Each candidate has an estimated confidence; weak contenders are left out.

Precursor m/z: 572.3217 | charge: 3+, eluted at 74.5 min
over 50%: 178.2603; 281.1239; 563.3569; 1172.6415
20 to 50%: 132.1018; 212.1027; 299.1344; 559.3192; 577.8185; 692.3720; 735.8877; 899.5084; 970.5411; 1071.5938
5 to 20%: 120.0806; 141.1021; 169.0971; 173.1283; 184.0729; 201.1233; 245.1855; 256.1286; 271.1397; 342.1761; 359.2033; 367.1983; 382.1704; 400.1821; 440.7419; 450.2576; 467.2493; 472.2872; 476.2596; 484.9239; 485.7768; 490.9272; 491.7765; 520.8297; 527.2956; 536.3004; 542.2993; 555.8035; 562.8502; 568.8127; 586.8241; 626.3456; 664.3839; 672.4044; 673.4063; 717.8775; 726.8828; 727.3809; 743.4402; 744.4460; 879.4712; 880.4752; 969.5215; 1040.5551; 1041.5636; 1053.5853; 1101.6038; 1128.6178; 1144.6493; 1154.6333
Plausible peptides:
- APSNLRFLATTPNSLL, 99%
Calculated monoisotopic mass: 1713.9414 Da; Share of listed intensity explained: 59%; Bonds covered: 9 of 15; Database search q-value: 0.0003; Species: Homo sapiens; Neutral mass: 1713.943 Da; Order not fixed by the main ion series: A1-P2, N4-L8, P12-N13
Matched peaks: 132.10 -> y(1), 245.19 -> y(2), 169.10 -> b(2), 256.13 -> b(3), 899.51 -> b(8), 450.26 -> b(8)++, 970.54 -> b(9), 485.78 -> b(9)++, 1071.59 -> b(10), 536.30 -> b(10)++, 1172.64 -> b(11), 586.82 -> b(11)++, 692.37 -> b(13)++, 735.89 -> b(14)++, 626.35 -> y(6)-H2O, 664.38 -> y(12)-H2O++, 1053.59 -> b(10)-H2O, 527.30 -> b(10)-H2O++, 1154.63 -> b(11)-H2O, 577.82 -> b(11)-H2O++, 726.88 -> b(14)-H2O++, 727.38 -> b(14)-NH3++, 141.10 -> a(2), 1144.65 -> a(11), 173.13 -> SL-CO internal, 201.12 -> SL internal, 212.10 -> PN internal, 281.12 -> PSN-H2O internal, 299.13 -> PSN internal, 400.18 -> TPNS internal, 120.08 -> imm F
Looks chimeric with: APVPQVAFSAALSLPRS/3 at m/z 570.99, with 359.20 -> y(3), 472.29 -> y(4), 559.32 -> y(5), 672.40 -> y(6), 743.44 -> y(7)

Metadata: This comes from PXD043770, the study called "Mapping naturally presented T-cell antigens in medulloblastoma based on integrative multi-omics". The sample was sourced from Homo sapiens. Conditions of this sample: material: brain tumor tissue; clinical group: medulloblastoma; extract: HLA class II immunoprecipitation (Tü39 and L243). Take into account that no protease digestion was applied to these peptides. Peptides were fragmented with HCD and the spectra were recorded on Orbitrap Fusion Lumos.